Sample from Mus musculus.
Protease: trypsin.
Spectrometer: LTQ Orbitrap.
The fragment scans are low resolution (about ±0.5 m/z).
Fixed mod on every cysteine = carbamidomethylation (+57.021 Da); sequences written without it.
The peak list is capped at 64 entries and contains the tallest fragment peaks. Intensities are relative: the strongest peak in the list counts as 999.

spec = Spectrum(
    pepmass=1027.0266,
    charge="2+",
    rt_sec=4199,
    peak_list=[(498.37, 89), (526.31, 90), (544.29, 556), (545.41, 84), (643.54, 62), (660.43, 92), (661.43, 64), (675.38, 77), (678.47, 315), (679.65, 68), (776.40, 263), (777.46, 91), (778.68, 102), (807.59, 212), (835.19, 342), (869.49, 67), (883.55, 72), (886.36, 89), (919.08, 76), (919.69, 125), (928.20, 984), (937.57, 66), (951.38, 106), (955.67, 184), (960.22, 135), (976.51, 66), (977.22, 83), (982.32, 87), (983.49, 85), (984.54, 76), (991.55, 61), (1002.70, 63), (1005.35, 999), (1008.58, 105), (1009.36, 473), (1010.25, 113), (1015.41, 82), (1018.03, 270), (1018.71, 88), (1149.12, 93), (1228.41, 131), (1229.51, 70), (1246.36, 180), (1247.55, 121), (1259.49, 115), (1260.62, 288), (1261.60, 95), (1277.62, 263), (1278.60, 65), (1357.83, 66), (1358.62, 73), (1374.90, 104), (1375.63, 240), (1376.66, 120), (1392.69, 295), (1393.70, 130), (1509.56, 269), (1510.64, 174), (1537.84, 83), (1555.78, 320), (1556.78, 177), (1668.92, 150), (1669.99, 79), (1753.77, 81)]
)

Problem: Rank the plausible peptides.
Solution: TPWLYDQEGGVEK[Label:13C(6)]PFFK[Label:13C(6)]
How sure: confident

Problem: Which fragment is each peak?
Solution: 498.37 b4+, 526.31 y4-H2O+, 544.29 y4+, 545.41 y4+ iso1, 660.43 y5-H2O+, 678.47 y5+, 679.65 y5+ iso1, 776.40 b6+, 777.46 b6+ iso1, 778.68 y13++, 807.59 y6+, 835.19 y14++, 886.36 b7-H2O+, 919.08 y15-H2O++, 928.20 y15++, 976.51 y16++, 1002.70 y9-H2O+, 1015.41 b8-H2O+, 1018.03 p-H2O++, 1260.62 y11-NH3+, 1261.60 y11-NH3+ iso1, 1277.62 y11+, 1278.60 y11+ iso1, 1358.62 b12-NH3+, 1375.63 b12+, 1376.66 b12+ iso1, 1392.69 y12+, 1393.70 y12+ iso1, 1537.84 y13-H2O+, 1555.78 y13+, 1556.78 y13+ iso1, 1668.92 y14+, 1669.99 y14+ iso1, 1753.77 b15+

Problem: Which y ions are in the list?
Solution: y4, y5, y6, y11, y12, y13, y14, y15 and y16.

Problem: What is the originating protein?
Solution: Pericentriolar material 1 protein (Pcm1, Q9R0L6), residues 1206 to 1222.

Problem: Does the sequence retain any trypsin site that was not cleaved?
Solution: Missed cleavages: none.

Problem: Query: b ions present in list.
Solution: b4, b6, b12 and b15.